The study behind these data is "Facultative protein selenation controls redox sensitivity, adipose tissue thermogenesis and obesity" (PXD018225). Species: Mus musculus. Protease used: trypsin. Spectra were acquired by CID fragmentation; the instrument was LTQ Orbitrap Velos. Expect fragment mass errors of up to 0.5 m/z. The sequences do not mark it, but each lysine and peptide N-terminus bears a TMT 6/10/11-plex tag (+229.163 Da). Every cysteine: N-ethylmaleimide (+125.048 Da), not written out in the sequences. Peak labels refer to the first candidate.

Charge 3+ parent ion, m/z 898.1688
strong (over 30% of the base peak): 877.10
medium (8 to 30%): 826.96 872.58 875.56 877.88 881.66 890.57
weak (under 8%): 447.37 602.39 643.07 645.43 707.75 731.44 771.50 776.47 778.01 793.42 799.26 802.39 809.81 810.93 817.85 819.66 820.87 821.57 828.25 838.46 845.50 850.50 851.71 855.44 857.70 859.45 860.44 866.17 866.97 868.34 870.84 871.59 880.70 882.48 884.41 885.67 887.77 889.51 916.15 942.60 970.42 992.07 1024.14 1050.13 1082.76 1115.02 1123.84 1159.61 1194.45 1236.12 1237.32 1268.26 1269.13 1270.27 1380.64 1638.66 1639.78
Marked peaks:
y2+ 447.37
y5+ 776.47
b10++ 820.87
b11++ 885.67
b15++ 1123.84
Best candidate: LAQQEKQEQVEM[Oxidation]ESLAK [very high]
Modified residues: oxidation on M12
Chemical formula: C107[13C]12H201N26[15N]3O38S
Calculated mass: 2691.4722 Da
Mass error: +4.6 ppm
Matched intensity: 5%
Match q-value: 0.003
Residues the ladder does not order: L1-V10, E13-L15, A16-K17